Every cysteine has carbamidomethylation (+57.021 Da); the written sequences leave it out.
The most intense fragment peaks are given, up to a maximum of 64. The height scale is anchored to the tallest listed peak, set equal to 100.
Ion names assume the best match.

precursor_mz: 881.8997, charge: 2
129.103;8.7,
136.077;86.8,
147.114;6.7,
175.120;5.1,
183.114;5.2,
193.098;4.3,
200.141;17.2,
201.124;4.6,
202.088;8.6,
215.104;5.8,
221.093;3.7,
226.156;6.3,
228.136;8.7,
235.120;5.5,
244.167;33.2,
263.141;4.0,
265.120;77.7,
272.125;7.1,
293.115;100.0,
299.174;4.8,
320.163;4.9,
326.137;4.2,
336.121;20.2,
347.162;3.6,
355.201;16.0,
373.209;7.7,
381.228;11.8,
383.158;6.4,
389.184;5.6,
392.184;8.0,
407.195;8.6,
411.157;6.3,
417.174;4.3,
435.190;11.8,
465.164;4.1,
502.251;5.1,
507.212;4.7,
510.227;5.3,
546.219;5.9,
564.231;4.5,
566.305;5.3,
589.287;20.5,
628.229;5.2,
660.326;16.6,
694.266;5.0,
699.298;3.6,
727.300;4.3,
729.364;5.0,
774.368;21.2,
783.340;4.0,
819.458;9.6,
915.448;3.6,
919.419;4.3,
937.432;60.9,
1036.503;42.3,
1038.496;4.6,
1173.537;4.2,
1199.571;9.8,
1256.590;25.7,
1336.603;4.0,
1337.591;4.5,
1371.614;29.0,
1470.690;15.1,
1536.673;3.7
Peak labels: y1 (147.114); y2 (244.167); y3 (373.209); y4 (502.251); y5 (589.287); y6 (660.326); y7 (774.368); y8 (937.432); y9 (1036.503); y10 (1199.571); y11 (1256.590); y12 (1371.614); y13 (1470.690); b2 (293.115); b3 (392.184); b4 (507.212); b5 (564.231); b6 (727.300); y1-H2O (129.103); y2-H2O (226.156); y3-H2O (355.201); y8-H2O (919.419); b5-H2O (546.219); a2 (265.120); a6 (699.298); internal-GY-CO (193.098); internal-VD (215.104); internal-GY (221.093); internal-YV (263.141); internal-VDG (272.125); internal-GYV (320.163); internal-DGY (336.121); internal-VDGY (435.190); imm. Y (136.077)
ID: YEVDGYVYNASEEPK
Assignment confidence: 0.98
Modifications: none; Calculated monoisotopic mass: 1761.7734 Da; Mass error: +6.5 ppm; Matched intensity: 79%; Taxon: Arabidopsis thaliana; Order not shown by the fragments: Y1-E2

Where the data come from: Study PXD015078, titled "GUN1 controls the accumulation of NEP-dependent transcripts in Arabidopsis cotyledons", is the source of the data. The sample comes from Arabidopsis thaliana. Digestion protease: trypsin. MS used: Q Exactive.